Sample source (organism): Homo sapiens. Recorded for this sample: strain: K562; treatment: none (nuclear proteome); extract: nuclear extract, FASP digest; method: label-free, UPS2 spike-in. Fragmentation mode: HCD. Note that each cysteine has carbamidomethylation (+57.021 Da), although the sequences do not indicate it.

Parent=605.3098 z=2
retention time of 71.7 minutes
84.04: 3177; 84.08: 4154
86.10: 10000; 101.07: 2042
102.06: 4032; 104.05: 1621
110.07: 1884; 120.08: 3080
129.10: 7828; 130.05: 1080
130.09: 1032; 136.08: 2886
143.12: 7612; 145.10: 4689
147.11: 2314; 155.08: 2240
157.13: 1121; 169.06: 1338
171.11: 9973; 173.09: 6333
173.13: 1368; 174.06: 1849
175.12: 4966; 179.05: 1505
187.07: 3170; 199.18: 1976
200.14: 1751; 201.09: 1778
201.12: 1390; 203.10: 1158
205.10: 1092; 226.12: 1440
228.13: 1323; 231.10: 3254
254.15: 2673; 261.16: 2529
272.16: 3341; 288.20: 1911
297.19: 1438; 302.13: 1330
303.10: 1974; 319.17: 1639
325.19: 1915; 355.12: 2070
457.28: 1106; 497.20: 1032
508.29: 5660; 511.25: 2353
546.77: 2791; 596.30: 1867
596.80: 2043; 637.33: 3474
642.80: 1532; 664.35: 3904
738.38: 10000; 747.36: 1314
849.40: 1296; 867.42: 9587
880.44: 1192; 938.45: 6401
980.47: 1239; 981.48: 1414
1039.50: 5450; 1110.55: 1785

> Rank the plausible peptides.
VATAETEGYLR
Match confidence: very high, 99%

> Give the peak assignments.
{"Imm-E-H2O": 84.04, "Imm-L/I": 86.10, "Imm-E": 102.06, "Imm-Y": 136.08, "a2": 143.12, "int. AT-CO": 145.10, "int. AT-H2O": 155.08, "int. EG-H2O": 169.06, "b2": 171.11, "int. AT": 173.09, "y1": 175.12, "int. EG": 187.07, "int. AE": 201.09, "int. ET-CO": 203.10, "int. ET": 231.10, "b3-H2O": 254.15, "b3": 272.16, "y2": 288.20, "int. TAE": 302.13, "b4-H2O": 325.19, "y4": 508.29, "y9-H2O 2+": 511.25, "y10-H2O 2+": 546.77, "prec-H2O 2+": 596.30, "prec-H2O 2+ M+1": 596.80, "y5": 637.33, "y6": 738.38, "y7-H2O": 849.40, "y7": 867.42, "y8": 938.45, "y9": 1039.50, "y10": 1110.55}